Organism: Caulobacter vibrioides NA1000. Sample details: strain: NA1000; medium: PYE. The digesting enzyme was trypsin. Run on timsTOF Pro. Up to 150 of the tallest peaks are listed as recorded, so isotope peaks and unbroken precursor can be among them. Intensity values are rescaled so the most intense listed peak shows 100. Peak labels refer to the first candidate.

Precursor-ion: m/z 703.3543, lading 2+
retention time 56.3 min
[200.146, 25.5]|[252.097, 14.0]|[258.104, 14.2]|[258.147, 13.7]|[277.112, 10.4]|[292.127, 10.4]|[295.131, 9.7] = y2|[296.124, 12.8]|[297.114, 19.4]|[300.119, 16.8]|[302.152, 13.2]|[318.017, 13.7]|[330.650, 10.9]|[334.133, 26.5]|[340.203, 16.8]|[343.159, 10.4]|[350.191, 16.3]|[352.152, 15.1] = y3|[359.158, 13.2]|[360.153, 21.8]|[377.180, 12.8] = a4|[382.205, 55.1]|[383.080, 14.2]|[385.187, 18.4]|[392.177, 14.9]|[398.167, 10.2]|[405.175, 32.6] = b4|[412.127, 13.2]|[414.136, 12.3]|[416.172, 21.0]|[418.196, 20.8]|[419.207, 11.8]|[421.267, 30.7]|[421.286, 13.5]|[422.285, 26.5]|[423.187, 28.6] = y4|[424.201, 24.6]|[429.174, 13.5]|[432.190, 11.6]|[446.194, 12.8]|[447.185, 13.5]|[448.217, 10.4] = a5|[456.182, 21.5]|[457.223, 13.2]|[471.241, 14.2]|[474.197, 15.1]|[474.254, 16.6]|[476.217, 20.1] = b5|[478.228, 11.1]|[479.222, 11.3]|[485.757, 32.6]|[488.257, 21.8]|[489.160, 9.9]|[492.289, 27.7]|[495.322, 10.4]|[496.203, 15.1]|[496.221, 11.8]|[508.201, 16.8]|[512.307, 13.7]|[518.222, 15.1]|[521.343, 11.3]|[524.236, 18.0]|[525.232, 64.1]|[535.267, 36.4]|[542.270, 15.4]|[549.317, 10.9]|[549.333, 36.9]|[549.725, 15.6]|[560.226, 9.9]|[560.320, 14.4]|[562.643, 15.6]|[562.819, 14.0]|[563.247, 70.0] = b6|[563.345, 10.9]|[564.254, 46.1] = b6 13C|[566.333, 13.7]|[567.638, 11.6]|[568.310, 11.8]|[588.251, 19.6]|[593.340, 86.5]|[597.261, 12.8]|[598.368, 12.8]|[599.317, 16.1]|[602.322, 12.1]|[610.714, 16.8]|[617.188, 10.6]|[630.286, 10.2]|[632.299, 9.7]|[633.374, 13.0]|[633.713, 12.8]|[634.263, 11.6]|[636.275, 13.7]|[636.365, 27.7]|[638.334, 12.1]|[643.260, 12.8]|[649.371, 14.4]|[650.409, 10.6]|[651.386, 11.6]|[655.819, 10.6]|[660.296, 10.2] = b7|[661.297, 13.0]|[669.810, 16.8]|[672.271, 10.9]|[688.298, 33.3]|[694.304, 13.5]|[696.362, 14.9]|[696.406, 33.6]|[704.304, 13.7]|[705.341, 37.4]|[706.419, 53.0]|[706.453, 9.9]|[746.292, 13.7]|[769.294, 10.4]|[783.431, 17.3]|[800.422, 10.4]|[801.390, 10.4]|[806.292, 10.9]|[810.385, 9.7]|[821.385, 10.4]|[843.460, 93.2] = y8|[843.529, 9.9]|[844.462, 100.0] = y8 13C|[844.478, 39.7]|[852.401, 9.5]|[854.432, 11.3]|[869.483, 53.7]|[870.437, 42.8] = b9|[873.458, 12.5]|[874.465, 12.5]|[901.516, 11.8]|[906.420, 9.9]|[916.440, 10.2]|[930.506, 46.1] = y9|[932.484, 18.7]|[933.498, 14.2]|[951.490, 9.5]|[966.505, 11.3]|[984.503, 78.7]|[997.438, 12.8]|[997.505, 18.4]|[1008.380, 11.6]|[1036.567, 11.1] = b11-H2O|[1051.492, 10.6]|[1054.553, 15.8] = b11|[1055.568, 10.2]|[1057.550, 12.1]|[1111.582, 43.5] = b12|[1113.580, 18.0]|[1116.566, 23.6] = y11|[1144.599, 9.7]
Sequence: AAFDASPPLLAGFE
Posterior probability: 0.99
Theoretical neutral mass: 1404.6925 Da
Precursor mass error: +1.1 ppm
Matched intensity: 21%
Source protein: Protein-L-isoaspartate O-methyltransferase (CCNA_01378, A0A0H3C774)
Protein positions: 170-183
Protein's organism: Caulobacter vibrioides
Observed mass: 1404.694 Da
Peptide ends: one end was not made by the enzyme
Order not fixed by the main ion series: A1-F3, P8-L9, F13-E14